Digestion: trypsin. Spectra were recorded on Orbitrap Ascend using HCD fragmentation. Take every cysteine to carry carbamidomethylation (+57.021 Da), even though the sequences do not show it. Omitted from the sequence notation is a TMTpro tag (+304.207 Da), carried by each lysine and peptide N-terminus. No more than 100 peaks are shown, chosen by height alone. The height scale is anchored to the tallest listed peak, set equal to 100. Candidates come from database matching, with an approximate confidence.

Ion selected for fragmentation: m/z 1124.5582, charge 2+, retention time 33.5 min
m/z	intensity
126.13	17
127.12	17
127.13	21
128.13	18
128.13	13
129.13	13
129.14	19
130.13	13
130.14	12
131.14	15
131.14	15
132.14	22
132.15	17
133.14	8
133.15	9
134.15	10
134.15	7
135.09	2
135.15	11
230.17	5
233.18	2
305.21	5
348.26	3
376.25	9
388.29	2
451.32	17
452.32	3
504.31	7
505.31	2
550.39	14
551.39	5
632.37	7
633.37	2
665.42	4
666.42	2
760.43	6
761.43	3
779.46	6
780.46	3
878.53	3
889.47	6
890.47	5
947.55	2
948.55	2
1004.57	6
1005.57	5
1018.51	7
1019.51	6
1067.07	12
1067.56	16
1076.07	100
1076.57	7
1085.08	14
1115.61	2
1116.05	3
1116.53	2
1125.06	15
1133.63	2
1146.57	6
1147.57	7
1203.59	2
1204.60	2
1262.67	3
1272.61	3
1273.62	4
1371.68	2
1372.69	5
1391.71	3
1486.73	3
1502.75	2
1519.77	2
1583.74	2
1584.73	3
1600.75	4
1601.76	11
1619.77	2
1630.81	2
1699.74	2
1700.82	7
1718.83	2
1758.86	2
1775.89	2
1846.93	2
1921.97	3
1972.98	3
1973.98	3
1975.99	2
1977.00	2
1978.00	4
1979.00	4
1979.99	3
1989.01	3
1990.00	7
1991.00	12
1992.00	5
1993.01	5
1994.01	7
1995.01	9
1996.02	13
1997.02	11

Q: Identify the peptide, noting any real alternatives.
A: AQQQEEQGS[+79.9663]VNDVK (prob. 99%)

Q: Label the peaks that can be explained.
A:
m/z 132.14: reporter ion
m/z 127.13: reporter ion
m/z 129.14: reporter ion
m/z 128.13: reporter ion
m/z 451.32: y1
m/z 126.13: reporter ion
m/z 127.12: reporter ion
m/z 132.15: reporter ion
m/z 131.14: reporter ion
m/z 131.14: reporter ion
m/z 550.39: y2
m/z 128.13: reporter ion
m/z 130.13: reporter ion
m/z 129.13: reporter ion
m/z 130.14: reporter ion
m/z 135.15: reporter ion
m/z 134.15: reporter ion
m/z 376.25: b1
m/z 133.15: reporter ion
m/z 133.14: reporter ion
m/z 134.15: reporter ion
m/z 632.37: b3
m/z 1147.57: b7 isotope
m/z 504.31: b2
m/z 1018.51: b6
m/z 889.47: b5
m/z 779.46: y4
m/z 1004.57: y7-H3PO4
m/z 1019.51: b6 isotope
m/z 1146.57: b7
m/z 760.43: b4
m/z 305.21: tag ion
m/z 890.47: b5 isotope
m/z 551.39: y2 isotope
m/z 1005.57: y7-H3PO4 isotope
m/z 1273.62: b9-H3PO4 isotope
m/z 665.42: y3
m/z 1600.75: b12-H3PO4
m/z 452.32: y1 isotope
m/z 761.43: b4 isotope
m/z 780.46: y4 isotope
m/z 1272.61: b9-H3PO4
m/z 878.53: y5
m/z 348.26: a1
m/z 1116.05: p-NH3++
m/z 1371.68: b10-H3PO4
m/z 1204.60: b8 isotope
m/z 1203.59: b8
m/z 505.31: b2 isotope
m/z 633.37: b3 isotope
m/z 947.55: y6-H3PO4
m/z 666.42: y3 isotope
m/z 948.55: y6-H3PO4 isotope

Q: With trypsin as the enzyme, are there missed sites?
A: None.

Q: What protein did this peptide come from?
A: Ribosomal biogenesis protein LAS1L (LAS1L, Q9Y4W2), residues 552 to 565.

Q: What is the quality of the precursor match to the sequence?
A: The expected m/z is 1124.5588, making the error -0.5 ppm.